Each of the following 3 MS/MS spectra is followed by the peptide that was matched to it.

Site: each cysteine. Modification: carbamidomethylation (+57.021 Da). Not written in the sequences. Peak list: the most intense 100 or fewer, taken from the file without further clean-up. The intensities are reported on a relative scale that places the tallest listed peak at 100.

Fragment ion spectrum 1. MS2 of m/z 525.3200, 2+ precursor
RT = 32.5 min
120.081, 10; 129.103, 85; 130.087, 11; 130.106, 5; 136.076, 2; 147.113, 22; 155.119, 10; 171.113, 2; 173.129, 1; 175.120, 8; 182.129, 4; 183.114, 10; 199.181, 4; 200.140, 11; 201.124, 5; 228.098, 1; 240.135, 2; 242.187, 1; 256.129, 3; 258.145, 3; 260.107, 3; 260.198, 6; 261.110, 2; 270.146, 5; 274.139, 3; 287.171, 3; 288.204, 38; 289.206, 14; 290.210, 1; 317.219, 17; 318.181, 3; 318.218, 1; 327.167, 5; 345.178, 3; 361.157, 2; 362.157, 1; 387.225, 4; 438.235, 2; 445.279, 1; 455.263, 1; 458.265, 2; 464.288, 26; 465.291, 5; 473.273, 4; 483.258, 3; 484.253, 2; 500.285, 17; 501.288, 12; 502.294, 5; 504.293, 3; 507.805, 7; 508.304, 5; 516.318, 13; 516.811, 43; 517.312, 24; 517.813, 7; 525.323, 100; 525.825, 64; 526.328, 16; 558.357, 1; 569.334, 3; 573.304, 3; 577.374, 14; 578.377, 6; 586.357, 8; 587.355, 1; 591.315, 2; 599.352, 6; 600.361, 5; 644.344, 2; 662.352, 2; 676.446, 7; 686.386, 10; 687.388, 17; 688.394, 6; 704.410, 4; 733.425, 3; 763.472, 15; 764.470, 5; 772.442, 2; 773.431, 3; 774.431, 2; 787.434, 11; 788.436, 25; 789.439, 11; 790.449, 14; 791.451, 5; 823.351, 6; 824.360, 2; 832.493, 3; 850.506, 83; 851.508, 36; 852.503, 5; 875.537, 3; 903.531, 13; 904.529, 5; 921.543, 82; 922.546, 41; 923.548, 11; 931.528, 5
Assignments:
p++: 525.323
y1-H2O: 129.103
y8: 850.506
y9: 921.543
p++ M+1: 525.825
p-NH3++: 516.811
y9 M+1: 922.546
y8 M+1: 851.508
y4: 464.288
p-NH3++ M+1: 517.312
y1: 147.113
y3: 317.219
p++ M+2: 526.328
y7: 763.472
y5: 577.374
b8: 790.449
p-H2O++: 516.318
b9: 903.531
y1-NH3: 130.087
b2: 200.140
y9 M+2: 923.548
b2-NH3: 183.114
imm(F): 120.081
b6: 586.357
p-NH3++ M+2: 517.813
y6: 676.446
y5 M+1: 578.377
y2: 260.198
y8 M+2: 852.503
y4 M+1: 465.291
b9 M+1: 904.529
y1-H2O M+1: 130.106
b3-NH3: 270.146
b8 M+1: 791.451
y7 M+1: 764.470
internal SSVI: 387.225
b5: 473.273
b2-H2O: 182.129
internal ASSV: 345.178
y8-H2O: 832.493
b6-NH3: 569.334
internal SSV-H2O: 256.129
internal IFG: 318.181
a9: 875.537
b3: 287.171
internal SSV: 274.139
b7: 733.425
internal GL: 171.113
b8-H2O: 772.442
b5-H2O: 455.263
a5: 445.279
y2-H2O: 242.187
Leading candidate: KASSVIFGLK - 99%
Modified residues: none; Error: -2.5 ppm; Intensity explained: 75%; Source protein: Integrin-linked kinase-associated serine/threonine phosphatase 2C (ILKAP, Q9H0C8); Position in protein: 99-108; Species: Homo sapiens; Neutral mass: 1048.625 Da

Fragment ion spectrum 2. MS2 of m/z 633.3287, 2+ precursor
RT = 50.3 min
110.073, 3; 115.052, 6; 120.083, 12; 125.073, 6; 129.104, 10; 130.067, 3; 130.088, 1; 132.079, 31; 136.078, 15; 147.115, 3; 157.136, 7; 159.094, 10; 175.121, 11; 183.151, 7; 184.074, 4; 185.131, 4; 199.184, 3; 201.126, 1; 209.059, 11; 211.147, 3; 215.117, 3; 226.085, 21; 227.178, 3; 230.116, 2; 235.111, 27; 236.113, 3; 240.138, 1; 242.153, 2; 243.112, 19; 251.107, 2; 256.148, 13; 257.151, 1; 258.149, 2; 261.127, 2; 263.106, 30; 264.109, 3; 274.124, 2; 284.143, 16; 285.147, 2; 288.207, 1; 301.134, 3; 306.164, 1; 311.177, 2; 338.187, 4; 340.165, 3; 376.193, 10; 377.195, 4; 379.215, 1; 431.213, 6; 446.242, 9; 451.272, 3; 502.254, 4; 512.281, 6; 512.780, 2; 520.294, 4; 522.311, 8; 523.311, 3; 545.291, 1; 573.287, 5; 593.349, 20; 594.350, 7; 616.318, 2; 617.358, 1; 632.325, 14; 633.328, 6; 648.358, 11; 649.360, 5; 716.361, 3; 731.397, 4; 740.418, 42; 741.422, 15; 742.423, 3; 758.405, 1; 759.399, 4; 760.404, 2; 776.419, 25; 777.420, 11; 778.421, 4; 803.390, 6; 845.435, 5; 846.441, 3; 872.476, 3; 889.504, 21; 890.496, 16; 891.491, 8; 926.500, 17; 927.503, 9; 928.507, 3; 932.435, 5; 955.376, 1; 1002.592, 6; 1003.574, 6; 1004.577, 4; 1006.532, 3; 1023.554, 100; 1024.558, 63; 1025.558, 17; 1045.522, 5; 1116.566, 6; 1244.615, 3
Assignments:
y8: 1023.554
y8 M+1: 1024.558
y6: 740.418
b2-NH3: 226.085
y5: 593.349
b2: 243.112
y7: 926.500
y8 M+2: 1025.558
internal PW: 284.143
y6 M+1: 741.422
imm(Y): 136.078
internal PW-CO: 256.148
imm(F): 120.083
y1: 175.121
imm(W): 159.094
y7 M+1: 927.503
y4: 522.311
internal AI-CO: 157.136
y5 M+1: 594.350
y8++: 512.281
internal PWF: 431.213
internal PWFAA: 573.287
internal AI: 185.131
y2: 338.187
internal PWFA: 502.254
y6 M+2: 742.423
y7 M+2: 928.507
a2: 215.117
y3: 451.272
y8-NH3: 1006.532
y4 M+1: 523.311
b3: 340.165
y8++ M+1: 512.780
internal PW M+1: 285.147
internal PW-CO M+1: 257.151
Leading candidate: NQPWFAAIYR - 99%
Modified residues: none; Error: +6.0 ppm; Intensity explained: 54%; Source protein: Urokinase-type plasminogen activator (PLAU, P00749); Position in protein: 189-198; Species: Homo sapiens; Neutral mass: 1264.643 Da

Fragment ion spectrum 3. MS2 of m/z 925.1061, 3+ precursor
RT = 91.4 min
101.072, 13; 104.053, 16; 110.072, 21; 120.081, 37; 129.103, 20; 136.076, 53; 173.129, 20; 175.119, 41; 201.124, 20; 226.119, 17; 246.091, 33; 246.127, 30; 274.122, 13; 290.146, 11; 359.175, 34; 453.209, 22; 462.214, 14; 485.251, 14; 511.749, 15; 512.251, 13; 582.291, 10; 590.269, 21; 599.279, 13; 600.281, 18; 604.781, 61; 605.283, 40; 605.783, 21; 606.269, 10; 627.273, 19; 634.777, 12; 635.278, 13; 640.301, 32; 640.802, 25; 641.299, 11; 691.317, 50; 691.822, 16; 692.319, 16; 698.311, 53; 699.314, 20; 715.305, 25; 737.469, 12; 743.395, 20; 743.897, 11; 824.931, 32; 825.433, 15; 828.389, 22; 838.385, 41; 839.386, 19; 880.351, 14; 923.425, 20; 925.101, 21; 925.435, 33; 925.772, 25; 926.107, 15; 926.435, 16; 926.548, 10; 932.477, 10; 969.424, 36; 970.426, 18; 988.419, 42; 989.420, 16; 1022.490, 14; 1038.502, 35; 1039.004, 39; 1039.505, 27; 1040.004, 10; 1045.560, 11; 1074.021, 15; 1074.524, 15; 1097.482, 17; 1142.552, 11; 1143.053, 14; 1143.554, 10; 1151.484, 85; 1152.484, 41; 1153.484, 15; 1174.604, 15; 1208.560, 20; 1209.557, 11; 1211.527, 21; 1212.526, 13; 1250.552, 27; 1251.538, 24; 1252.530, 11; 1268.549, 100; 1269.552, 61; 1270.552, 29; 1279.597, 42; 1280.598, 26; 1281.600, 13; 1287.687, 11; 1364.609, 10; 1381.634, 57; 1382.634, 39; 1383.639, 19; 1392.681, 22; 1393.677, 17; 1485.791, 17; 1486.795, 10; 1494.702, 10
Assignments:
y10: 1268.549
y10 M+1: 1269.552
b11++: 604.781
y11: 1381.634
imm(Y): 136.076
b6: 698.311
y5: 691.317
b12: 1279.597
y6: 838.385
y1: 175.119
b11++ M+1: 605.283
y18++ M+1: 1039.004
y11 M+1: 1382.634
imm(F): 120.081
y7: 969.424
y18++: 1038.502
b3: 359.175
b2: 246.091
p+++ M+1: 925.435
b12++: 640.301
y10 M+2: 1270.552
y18++ M+2: 1039.505
b12 M+1: 1280.598
p+++ M+2: 925.772
b12++ M+1: 640.802
b13: 1392.681
y3: 453.209
p+++: 925.101
y4: 590.269
y9: 1211.527
b11++ M+2: 605.783
imm(H): 110.072
b6 M+1: 699.314
b11: 1208.560
b8: 923.425
b5: 627.273
y6 M+1: 839.386
y11 M+2: 1383.639
y7 M+1: 970.426
b13 M+1: 1393.677
internal PQ: 226.119
y8: 1097.482
imm(M): 104.053
y5 M+1: 692.319
b9++: 511.749
p+++ M+3: 926.107
y19++ M+1: 1074.524
y19++: 1074.021
b9: 1022.490
b8++: 462.214
y20++ M+1: 1143.053
imm(Q): 101.072
b9++ M+1: 512.251
y9 M+1: 1212.526
y10++ M+1: 635.278
b12 M+2: 1281.600
a5: 599.279
y10++: 634.777
b12++ M+2: 641.299
y20++: 1142.552
y2: 290.146
b11 M+1: 1209.557
y20++ M+2: 1143.554
y18++ M+3: 1040.004
y11-NH3: 1364.609
internal PQVADA: 582.291
y9++: 606.269
Leading candidate: MNLMHAPQVADAILGNQMFTHYDR - 99%
Modified residues: none; Error: +1.1 ppm; Intensity explained: 72%; Source protein: Clathrin heavy chain 1 (CLTC, Q00610); Position in protein: 587-610; Species: Homo sapiens; Neutral mass: 2772.296 Da

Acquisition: Sample origin: Homo sapiens. The technique used to fragment the peptides was HCD.